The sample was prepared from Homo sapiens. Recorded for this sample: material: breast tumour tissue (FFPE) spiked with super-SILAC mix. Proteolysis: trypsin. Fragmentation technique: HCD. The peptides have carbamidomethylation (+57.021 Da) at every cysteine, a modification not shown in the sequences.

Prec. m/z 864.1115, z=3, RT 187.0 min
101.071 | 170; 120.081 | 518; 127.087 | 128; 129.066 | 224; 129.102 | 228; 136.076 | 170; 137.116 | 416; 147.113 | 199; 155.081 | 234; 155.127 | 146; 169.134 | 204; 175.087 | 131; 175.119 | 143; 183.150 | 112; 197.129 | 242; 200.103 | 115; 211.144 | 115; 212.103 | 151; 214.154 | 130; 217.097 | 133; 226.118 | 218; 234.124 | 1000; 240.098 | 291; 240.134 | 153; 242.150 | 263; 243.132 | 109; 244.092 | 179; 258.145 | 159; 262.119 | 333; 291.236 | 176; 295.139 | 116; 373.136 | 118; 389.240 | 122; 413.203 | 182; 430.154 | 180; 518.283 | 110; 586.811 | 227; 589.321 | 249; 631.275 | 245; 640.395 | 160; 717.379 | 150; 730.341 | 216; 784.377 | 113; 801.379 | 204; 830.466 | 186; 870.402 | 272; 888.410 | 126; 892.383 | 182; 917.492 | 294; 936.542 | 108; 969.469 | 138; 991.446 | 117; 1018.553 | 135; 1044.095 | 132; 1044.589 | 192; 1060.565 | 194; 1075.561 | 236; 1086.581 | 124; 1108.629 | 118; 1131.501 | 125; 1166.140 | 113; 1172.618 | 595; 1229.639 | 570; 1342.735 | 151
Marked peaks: a2 234.124, y11 1172.618, y12 1229.639, immonium F 120.081, b2 262.119, y8 917.492, LQ internal 242.150, y5 589.321, PVTDAM[Oxidation] internal 631.275, PV internal 197.129, y10 1075.561, GP internal 155.081, y1-H2O 129.102, y11++ 586.811, PV-CO internal 169.134, y1 147.113, y7 830.466, PVTD internal 413.203, b8 892.383, immonium Q 101.071, y2-H2O 258.145, y13 1342.735, GPG internal 212.103, y6 717.379, y9 1018.553, LQ-CO internal 214.154, GP-CO internal 127.087, b11-H2O 1131.501, y3 389.240, b9 991.446, QA internal 200.103, y4 518.283
Interpretation: NFPVTDAM[Oxidation]VASVLGPGTSLQAELEK (99%)
Mods: oxidation on M8 | Elemental formula: C113H184N28O39S | Theoretical neutral mass: 2589.2996 Da | Mass error: +5.0 ppm | Bonds covered: 15 of 24 | Source protein: Polyunsaturated fatty acid lipoxygenase ALOX15B (ALOX15B, O15296) | Position in protein: 260-284